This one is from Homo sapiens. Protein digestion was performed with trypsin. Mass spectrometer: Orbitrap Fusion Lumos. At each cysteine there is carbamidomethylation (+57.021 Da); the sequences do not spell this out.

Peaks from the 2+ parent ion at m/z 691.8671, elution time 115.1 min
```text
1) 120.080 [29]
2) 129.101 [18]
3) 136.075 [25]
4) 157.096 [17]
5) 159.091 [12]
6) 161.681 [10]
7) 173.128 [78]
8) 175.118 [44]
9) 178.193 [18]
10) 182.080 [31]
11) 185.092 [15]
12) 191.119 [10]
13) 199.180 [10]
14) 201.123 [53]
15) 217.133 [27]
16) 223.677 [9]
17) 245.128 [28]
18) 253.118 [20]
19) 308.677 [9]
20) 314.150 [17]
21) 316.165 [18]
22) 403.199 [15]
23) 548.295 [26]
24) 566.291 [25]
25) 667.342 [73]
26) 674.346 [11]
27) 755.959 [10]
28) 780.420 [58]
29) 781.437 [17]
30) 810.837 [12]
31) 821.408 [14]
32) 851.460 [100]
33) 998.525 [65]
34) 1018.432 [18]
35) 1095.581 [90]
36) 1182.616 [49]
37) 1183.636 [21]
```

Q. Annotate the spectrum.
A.
* 175.118 = y1
* 566.291 = y4
* 667.342 = y5
* 780.420 = y6
* 851.460 = y7
* 998.525 = y8
* 1095.581 = y9
* 548.295 = y9++
* 1182.616 = y10
* 201.123 = b2
* 173.128 = a2
* 157.096 = int SP-CO
* 185.092 = int SP
* 217.133 = int PF-CO
* 245.128 = int PF
* 316.165 = int PFA
* 403.199 = int SPFA
* 120.080 = imm F
* 136.075 = imm Y

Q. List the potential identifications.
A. {"SLSPFAITYLDR": "99%"}

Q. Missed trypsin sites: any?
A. There are none.